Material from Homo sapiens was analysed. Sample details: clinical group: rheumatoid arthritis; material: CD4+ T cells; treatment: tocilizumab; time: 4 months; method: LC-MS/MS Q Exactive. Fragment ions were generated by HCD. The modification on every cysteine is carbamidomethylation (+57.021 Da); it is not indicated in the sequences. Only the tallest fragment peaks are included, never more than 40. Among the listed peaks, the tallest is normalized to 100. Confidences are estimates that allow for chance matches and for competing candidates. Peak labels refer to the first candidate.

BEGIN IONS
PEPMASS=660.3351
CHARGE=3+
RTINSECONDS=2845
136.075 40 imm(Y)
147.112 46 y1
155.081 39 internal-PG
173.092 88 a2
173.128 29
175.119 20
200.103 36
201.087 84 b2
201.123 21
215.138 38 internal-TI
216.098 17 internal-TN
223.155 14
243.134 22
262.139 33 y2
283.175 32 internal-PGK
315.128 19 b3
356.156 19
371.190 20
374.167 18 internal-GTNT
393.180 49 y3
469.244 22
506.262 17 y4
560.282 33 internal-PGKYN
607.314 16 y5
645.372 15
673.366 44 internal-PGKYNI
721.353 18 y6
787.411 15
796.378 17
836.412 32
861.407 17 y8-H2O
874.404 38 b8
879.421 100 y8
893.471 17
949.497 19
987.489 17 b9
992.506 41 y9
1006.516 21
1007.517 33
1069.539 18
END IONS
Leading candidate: AENPGKYNILGTNTIMDK (99%)
Modified residues: none
Chemical formula: C85H139N23O29S
Calculated monoisotopic mass: 1977.9830 Da
Mass error: +0.2 ppm
Source protein: Heterogeneous nuclear ribonucleoprotein U (HNRNPU, Q00839)
Residues: 519-536
Species: Homo sapiens
Precursor neutral mass: 1977.983 Da